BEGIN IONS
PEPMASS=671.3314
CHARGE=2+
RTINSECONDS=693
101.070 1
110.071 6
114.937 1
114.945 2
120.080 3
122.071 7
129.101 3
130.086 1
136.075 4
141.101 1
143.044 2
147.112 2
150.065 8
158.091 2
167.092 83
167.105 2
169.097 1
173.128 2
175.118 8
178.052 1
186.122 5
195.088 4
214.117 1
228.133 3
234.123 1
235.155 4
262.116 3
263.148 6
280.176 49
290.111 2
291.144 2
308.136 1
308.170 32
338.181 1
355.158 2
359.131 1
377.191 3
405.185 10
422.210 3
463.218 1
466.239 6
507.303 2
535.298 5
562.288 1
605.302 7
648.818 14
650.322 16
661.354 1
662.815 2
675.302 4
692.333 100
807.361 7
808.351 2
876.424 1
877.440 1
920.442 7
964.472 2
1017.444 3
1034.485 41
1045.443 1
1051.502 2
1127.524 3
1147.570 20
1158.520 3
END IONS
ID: H[Carbamidomethyl]LNIDPEQYR (leaning) or [Carbamidomethyl]-HLNIDPEQYR (doubtful)
Same sequence; the site is what is uncertain.
Measured neutral mass: 1340.648 Da
Marked peaks for the leading candidate:
- 101.070: Q immonium
- 110.071: H immonium
- 136.075: Y immonium
- 158.091: y1-NH3
- 167.092: a1
- 175.118: y1
- 228.133: int. LN
- 280.176: a2
- 308.170: b2
- 338.181: y2
- 355.158: int. PEQ
- 405.185: b3-NH3
- 422.210: b3
- 466.239: y3
- 507.303: a4
- 535.298: b4
- 650.322: b5
- 662.815: prec-NH3++
- 675.302: y5-NH3
- 692.333: y5
- 807.361: y6
- 876.424: b7
- 920.442: y7
- 1034.485: y8
- 1147.570: y9

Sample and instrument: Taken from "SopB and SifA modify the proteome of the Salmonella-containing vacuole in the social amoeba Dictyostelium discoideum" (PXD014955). The study's record names Dictyostelium discoideum and Salmonella enterica subsp. enterica serovar Typhimurium str. 14028S. Sample details: fraction: gel slice 2. Proteins were digested with trypsin. The instrument in this experiment was Q Exactive; ions were fragmented by HCD.